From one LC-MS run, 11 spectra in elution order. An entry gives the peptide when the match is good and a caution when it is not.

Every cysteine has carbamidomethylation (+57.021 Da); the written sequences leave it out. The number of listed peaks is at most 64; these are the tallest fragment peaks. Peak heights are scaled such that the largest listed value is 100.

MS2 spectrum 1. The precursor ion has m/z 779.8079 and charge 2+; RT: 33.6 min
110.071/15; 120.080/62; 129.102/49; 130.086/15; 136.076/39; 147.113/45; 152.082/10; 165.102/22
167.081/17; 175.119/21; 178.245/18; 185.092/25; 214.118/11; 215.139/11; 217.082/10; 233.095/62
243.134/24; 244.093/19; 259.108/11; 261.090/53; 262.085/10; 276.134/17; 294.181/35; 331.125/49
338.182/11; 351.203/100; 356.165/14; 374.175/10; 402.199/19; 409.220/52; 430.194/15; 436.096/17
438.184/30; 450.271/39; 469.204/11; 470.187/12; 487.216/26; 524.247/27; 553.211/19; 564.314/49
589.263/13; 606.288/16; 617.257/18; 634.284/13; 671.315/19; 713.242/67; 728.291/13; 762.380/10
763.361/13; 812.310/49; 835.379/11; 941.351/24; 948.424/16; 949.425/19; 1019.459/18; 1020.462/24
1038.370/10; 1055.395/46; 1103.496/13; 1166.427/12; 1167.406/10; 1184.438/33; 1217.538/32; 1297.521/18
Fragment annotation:
147.113 y1 +K
438.184 y3 +CM
553.211 y4 +D
713.242 y5 +C
812.310 y6 +V
941.351 y7 +E
1055.395 y8 +N
1184.438 y9 +E
1297.521 y10 +L
261.090 b2 +EM
374.175 b3 +L
617.257 b5 +EN
129.102 y1-H2O
130.086 y1-NH3
1038.370 y8-NH3
1166.427 y9-H2O
1167.406 y9-NH3
356.165 b3-H2O
728.291 b6-H2O
233.095 a2
589.263 a5
436.096 int CDC
Possible identities: {"EMLENEVCDCMK as its M+1 isotope": 0.99}
Monoisotopic mass: 1556.5979 Da | Bonds covered: 9 of 11 | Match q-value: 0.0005 | Measured neutral mass: 1557.601 Da (M+1 peak)

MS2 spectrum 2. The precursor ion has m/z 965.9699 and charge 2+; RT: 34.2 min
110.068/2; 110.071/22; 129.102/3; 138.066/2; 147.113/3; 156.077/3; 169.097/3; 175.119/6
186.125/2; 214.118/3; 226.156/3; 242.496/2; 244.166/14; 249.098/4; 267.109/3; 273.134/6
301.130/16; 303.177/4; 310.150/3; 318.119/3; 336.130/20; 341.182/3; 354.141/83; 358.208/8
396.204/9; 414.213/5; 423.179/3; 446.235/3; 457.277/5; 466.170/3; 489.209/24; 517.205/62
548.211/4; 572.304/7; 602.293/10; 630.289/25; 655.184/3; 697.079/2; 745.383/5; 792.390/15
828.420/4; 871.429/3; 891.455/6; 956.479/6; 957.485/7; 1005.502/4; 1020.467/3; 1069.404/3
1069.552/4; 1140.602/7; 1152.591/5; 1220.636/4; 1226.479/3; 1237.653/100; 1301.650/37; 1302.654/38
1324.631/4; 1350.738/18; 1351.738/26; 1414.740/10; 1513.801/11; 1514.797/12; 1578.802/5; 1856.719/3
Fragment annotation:
175.119 y1 +R
303.177 y2 +Q
446.235 y3 +E[+14.0157]
745.383 y6 +GIE
1301.650 y11
1414.740 y12 +L
354.141 b3 +SEH
517.205 b4 +Y
630.289 b5 +L
828.420 y7-CH4SO
956.479 y8-CH4SO
1140.602 y10-CH4SO
1237.653 y11-CH4SO
1350.738 y12-CH4SO
1513.801 y13-CH4SO
336.130 b3-H2O
489.209 a4
602.293 a5
414.213 int HYL
110.071 imm(H)
1302.654 y11 iso1
1351.738 y12-CH4SO iso1
1514.797 y13-CH4SO iso1
Possible identities: {"SEHYLPAIQM[+15.9949]GIEE[+14.0157]QR": 0.75, "SEHYLPAIQM[+15.9949]GIE[+14.0157]EQR": 0.10}
Measured neutral mass: 1929.925 Da

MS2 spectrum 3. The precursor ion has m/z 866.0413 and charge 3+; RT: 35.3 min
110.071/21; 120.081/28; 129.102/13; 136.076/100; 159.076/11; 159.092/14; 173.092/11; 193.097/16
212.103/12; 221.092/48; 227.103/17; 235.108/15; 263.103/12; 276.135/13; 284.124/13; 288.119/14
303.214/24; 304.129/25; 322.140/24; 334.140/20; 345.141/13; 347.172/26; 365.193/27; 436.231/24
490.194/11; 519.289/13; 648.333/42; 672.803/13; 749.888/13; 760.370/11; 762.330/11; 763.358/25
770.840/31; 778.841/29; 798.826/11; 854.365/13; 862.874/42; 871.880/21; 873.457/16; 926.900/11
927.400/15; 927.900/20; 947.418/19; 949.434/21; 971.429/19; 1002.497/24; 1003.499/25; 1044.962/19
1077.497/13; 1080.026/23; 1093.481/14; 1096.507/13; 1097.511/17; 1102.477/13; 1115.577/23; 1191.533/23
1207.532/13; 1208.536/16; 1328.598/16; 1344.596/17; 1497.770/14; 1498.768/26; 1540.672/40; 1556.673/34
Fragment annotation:
303.214 y2 +RK
519.289 y4 +SE
648.333 y5 +E
763.358 y6 +D
949.434 y7 +W
1077.497 y8 +Q
1191.533 y9 +N
1328.598 y10 +H
1540.672 y12 +PD
770.840 y12 2+
871.880 y13 2+ +W[+15.9949]
971.429 y15 2+ +AQ
1044.962 y16 2+ +F
1102.477 y17 2+ +D
221.092 b2 +YG
322.140 b3 +T
854.365 b8
129.102 y1-H2O
762.330 y12-NH3 2+
862.874 y13-H2O 2+
926.900 y14-H2O 2+
927.400 y14-NH3 2+
304.129 b3-H2O
490.194 b5-H2O
193.097 a2
159.076 int GT
173.092 int TA
235.108 int DF-CO
263.103 int DF
288.119 int TAD
334.140 int ADF
345.141 int GTAD
347.172 int FAQ
110.071 imm(H)
120.081 imm(F)
136.076 imm(Y)
159.092 imm(W)
927.900 y14-NH3 2+ iso1
Possible identities: {"YGTADFAQW[+15.9949]PDHNQWDESERK": 0.35, "YGTADFAQWPDH[+15.9949]NQWDESERK": 0.20, "YGTADFAQWPDHNQW[+15.9949]DESERK": 0.05}
Measured neutral mass: 2595.102 Da

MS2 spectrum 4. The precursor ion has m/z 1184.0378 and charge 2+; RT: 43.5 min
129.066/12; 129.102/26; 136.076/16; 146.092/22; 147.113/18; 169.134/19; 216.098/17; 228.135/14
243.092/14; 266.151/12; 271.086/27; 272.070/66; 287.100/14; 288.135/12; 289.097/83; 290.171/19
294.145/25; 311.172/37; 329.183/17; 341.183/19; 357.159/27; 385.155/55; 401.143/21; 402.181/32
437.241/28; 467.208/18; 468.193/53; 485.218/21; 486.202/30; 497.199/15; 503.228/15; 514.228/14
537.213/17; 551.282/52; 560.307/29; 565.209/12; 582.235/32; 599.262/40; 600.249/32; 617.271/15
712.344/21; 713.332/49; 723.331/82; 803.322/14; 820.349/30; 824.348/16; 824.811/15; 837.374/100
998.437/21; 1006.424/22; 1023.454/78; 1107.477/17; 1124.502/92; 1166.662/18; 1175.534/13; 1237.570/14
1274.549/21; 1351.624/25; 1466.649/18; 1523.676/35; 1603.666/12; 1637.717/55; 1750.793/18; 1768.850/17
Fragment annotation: no ion series assigned
Possible identities: unknown
Measured neutral mass: 2366.061 Da

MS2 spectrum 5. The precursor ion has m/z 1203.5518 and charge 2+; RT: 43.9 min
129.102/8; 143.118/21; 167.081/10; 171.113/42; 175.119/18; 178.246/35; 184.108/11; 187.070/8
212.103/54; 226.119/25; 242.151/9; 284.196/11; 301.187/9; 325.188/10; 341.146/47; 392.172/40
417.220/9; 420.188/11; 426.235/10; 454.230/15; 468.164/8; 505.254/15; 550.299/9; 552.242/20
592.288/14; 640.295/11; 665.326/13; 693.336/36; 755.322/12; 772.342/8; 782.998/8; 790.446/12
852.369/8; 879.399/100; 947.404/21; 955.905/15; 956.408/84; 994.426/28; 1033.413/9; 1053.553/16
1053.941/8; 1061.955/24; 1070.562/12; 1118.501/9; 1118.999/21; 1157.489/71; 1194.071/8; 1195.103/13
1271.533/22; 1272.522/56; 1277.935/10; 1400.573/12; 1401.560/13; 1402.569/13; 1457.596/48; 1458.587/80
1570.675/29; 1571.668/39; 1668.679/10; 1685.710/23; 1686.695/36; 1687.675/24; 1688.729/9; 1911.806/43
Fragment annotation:
175.119 y1 +R
392.172 y3 +GC
505.254 y4 +I
592.288 y5 +S
693.336 y6 +T
879.399 y8 +GE
994.426 y9 +D
1157.489 y10 +Y
1272.522 y11 +N[+0.9840]
1401.560 y12 +E
1458.587 y13 +G
1571.668 y14 +L
1686.695 y15 +D
1911.806 y17 +PQ
956.408 y17 2+
1061.955 y19 2+ +PN
1118.501 y20 2+ +L
171.113 b2 +AV
284.196 b3 +L
1668.679 y15-H2O
947.404 y17-H2O 2+
143.118 a2
184.108 int PN-CO
187.070 int GE
212.103 int PN
226.119 int PQ
325.188 int LPN
341.146 int PQD
454.230 int PQDL
552.242 int PNPQD
640.295 int PQDLGE
665.326 int PNPQDL
1118.999 y20 2+ iso1
1402.569 y12 iso1
Possible identities: {"AVLPNPQDLGEN[+0.9840]YDGETSIGCR": 0.95}
Monoisotopic mass: 2405.0805 Da | Bonds covered: 16 of 21 | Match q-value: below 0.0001 | Measured neutral mass: 2405.089 Da

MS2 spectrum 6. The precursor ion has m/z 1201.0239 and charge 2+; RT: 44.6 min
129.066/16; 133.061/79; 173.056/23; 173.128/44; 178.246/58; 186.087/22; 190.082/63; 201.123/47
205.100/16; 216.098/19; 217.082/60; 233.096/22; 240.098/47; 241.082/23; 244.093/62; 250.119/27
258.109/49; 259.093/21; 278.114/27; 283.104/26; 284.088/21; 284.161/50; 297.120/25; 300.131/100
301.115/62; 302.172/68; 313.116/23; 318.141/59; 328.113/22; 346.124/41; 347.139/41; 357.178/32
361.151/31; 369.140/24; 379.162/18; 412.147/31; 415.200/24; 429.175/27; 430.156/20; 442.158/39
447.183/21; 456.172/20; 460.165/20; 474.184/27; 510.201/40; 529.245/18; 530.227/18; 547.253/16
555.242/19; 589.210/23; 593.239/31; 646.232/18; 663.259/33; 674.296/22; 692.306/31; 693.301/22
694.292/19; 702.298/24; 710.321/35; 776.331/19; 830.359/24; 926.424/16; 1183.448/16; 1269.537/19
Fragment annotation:
133.061 y1 +N
190.082 y2 +G
318.141 y3 +Q
447.183 y4 +E
663.259 y6 +SE
201.123 b2 +TV
302.172 b3 +T
547.253 b5 +MN
710.321 b6 +Y
1269.537 b12
173.056 y2-NH3
300.131 y3-H2O
301.115 y3-NH3
429.175 y4-H2O
430.156 y4-NH3
646.232 y6-NH3
284.161 b3-H2O
415.200 b4-H2O
529.245 b5-H2O
530.227 b5-NH3
692.306 b6-H2O
173.128 a2
328.113 int SEE-H2O
346.124 int SEE
347.139 int TMN
357.178 int IDQ
361.151 int NYT-H2O
379.162 int NYT
460.165 int DQSE
474.184 int QSEE
510.201 int TMNY
Possible identities: {"TVTMNYTTDANGIIDQSEEQGN": 0.90}
Monoisotopic mass: 2400.0387 Da | Bonds covered: 10 of 21 | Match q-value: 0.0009 | Measured neutral mass: 2400.033 Da

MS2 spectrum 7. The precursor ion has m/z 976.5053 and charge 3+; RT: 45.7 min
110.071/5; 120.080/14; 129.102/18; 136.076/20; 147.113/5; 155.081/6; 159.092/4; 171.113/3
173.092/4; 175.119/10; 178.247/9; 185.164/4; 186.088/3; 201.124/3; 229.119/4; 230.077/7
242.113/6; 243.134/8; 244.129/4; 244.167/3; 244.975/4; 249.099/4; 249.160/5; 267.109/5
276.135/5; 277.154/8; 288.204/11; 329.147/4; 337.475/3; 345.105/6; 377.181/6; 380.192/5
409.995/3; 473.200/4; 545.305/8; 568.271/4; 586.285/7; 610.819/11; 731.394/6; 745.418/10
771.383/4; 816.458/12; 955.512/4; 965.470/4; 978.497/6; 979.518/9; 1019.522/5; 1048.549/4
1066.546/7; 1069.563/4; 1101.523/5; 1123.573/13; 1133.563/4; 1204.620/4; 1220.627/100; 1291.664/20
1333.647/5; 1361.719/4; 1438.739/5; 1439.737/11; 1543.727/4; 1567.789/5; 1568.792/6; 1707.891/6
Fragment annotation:
175.119 y1 +R
288.204 y2 +I
545.305 y4 +QE
745.418 y6 +SL
816.458 y7 +A
979.518 y8 +Y
1066.546 y9 +S
1123.573 y10 +G
1220.627 y11 +P
610.819 y11 2+
1291.664 y12 +A
1438.739 y13 +F
230.077 b2 +N[+0.9840]N
345.105 b3 +D
473.200 b4 +K
586.285 b5 +I
1048.549 y9-H2O
1069.563 y20-H2O 2+
568.271 b5-H2O
155.081 int PG
171.113 int GI
201.124 int SL
242.113 int PGS
243.134 int LE
244.129 int DK
249.160 int IY-CO
276.135 int GAF
277.154 int IY
329.147 int EAGA
120.080 imm(F)
136.076 imm(Y)
1439.737 y13 iso1
Possible identities: {"N[+0.9840]NDKIKGIYLEAGAFAPGSYASLQEIR as its M+1 isotope": 0.55, "NN[+0.9840]DKIKGIYLEAGAFAPGSYASLQEIR as its M+1 isotope": 0.35}
Measured neutral mass: 2926.494 Da (M+1 peak)

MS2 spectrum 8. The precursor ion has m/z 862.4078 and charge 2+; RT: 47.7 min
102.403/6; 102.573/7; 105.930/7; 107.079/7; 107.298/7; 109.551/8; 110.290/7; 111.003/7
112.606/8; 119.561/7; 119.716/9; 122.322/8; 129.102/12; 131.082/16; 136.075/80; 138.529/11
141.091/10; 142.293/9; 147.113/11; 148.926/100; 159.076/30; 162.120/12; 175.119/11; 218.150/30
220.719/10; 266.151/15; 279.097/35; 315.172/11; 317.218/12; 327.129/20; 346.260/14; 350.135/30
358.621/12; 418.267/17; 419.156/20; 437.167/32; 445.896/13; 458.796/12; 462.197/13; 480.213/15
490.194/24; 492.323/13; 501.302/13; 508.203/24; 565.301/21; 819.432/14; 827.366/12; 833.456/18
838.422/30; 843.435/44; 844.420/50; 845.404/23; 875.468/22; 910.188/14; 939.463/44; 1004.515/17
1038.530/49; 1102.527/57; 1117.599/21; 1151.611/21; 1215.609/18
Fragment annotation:
147.113 y1 +K
218.150 y2 +A
317.218 y3 +V
418.267 y4 +T
565.301 y5 +M[+15.9949]
838.422 y7 +CL
939.463 y8 +T
1102.527 y9 +Y
1215.609 y10 +L
159.076 b2 +SA
437.167 b4 +YD
508.203 b5 +A
129.102 y1-H2O
501.302 y5-CH4SO
875.468 y8-CH4SO
1038.530 y9-CH4SO
1151.611 y10-CH4SO
419.156 b4-H2O
490.194 b5-H2O
131.082 a2
350.135 int AYD
136.075 imm(Y)
Possible identities: {"SAYDALYTCLM[+15.9949]TVAK as its M+1 isotope": 0.99}
Monoisotopic mass: 1721.8004 Da | Bonds covered: 11 of 14 | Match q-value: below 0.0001 | Measured neutral mass: 1722.801 Da (M+1 peak)

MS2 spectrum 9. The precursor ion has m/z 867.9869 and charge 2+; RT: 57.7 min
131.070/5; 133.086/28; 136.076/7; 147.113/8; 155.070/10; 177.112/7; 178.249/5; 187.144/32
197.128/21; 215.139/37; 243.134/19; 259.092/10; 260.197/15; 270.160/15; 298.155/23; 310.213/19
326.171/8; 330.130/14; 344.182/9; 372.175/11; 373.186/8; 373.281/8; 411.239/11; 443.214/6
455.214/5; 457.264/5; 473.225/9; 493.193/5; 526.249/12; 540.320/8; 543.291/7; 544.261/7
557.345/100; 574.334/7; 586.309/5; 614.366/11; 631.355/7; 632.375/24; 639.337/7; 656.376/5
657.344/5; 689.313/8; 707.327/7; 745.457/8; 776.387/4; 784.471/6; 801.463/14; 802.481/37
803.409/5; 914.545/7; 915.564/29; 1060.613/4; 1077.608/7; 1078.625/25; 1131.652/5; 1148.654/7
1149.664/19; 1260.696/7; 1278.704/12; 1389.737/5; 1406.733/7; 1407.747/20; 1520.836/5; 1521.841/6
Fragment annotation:
147.113 y1 +K
260.197 y2 +L
373.281 y3 +L
632.375 y5 +GW[+15.9949]
745.457 y6 +I
802.481 y7 +G
915.564 y8 +L
1078.625 y9 +Y
1149.664 y10 +A
1278.704 y11 +E
1407.747 y12 +E
1520.836 y13 +I
215.139 b2 +IT
457.264 b4 +IE
586.309 b5 +E
657.344 b6 +A
557.345 y4-H2O
1260.696 y11-H2O
1389.737 y12-H2O
197.128 b2-H2O
310.213 b3-H2O
639.337 b6-H2O
187.144 a2
243.134 int IE
259.092 int EE
326.171 int TIE-H2O
330.130 int EEA
344.182 int TIE
372.175 int IEE
373.186 int IGW[+15.9949]
443.214 int IEEA
473.225 int TIEE
493.193 int EEAY
136.076 imm(Y)
1521.841 y13 iso1
Possible identities: {"ITIEEAYLGIGW[+15.9949]LLK": 0.75}
Measured neutral mass: 1733.959 Da

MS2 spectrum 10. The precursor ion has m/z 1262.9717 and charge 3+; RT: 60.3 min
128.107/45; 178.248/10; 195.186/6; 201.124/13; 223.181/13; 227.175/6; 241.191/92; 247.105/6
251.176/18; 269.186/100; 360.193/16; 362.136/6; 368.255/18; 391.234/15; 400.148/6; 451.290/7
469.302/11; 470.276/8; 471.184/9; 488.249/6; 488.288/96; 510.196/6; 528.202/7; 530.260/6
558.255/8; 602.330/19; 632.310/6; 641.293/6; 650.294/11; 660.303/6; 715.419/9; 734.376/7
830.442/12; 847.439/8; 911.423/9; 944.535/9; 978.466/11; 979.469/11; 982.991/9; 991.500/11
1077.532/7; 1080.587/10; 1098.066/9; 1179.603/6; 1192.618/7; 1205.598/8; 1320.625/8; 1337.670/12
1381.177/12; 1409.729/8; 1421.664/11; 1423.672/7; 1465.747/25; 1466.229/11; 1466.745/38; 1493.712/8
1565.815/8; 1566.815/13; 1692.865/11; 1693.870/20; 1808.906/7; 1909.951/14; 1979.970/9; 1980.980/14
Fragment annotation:
391.234 y3 +PFK
488.288 y4 +P
602.330 y5 +N
715.419 y6 +I
830.442 y7 +D
1080.587 y9 +HL
1465.747 y13
1693.870 y15 +EV
847.439 y15 2+
470.276 y4-H2O
1466.745 y13 iso1
Possible identities: {"LVVTNGGSAGISSIDYTIATDGEVGAEQHLDINPPFK as its M+1 isotope": 0.85, "LVVTN[+0.9840]GGSAGISSIDYTIATDGEVGAEQHLDINPPFK": 0.05}
Monoisotopic mass: 3784.8796 Da | Bonds covered: 8 of 36 | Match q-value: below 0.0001 | Measured neutral mass: 3785.893 Da (M+1 peak)

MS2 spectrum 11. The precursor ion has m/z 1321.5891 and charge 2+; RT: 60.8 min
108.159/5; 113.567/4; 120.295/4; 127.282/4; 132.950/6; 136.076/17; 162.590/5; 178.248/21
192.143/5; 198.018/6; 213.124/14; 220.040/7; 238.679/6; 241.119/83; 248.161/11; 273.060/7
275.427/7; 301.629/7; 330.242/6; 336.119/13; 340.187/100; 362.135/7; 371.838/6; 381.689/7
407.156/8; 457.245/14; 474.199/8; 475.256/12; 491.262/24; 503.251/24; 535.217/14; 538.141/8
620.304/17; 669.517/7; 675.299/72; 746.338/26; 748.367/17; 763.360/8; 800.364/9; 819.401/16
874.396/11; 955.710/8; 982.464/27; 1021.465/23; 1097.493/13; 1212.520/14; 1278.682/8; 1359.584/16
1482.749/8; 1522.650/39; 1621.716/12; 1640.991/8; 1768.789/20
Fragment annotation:
248.161 y2 +TK
491.262 y4 +GW
620.304 y5 +E
748.367 y6 +Q
819.401 y7 +A
982.464 y8 +Y
1097.493 y9 +D
1212.520 y10 +D
1359.584 y11 +F
1522.650 y12 +Y
1621.716 y13 +V
1768.789 y14 +F
241.119 b2 +[+26.0157]-VD
340.187 b3 +V
503.251 b4 +Y
675.299 b6 +GD
746.338 b7 +A
874.396 b8 +Q
1021.465 b9 +F
213.124 a2
475.256 a4
336.119 int YGD
407.156 int YGDA
474.199 int EGWT
136.076 imm(Y)
Possible identities: {"[+26.0157]-VDVYGDAQFVYFDDYAQEGWTK": 0.90}
Monoisotopic mass: 2641.1649 Da | Bonds covered: 17 of 21 | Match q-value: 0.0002 | Measured neutral mass: 2641.164 Da

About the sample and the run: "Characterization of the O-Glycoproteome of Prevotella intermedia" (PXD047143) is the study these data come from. The sample was obtained from Prevotella intermedia ATCC 25611 = DSM 20706. Conditions of this sample: strain: ATCC 25611. The digest was prepared with trypsin. Instrument for these spectra: Orbitrap Fusion Lumos.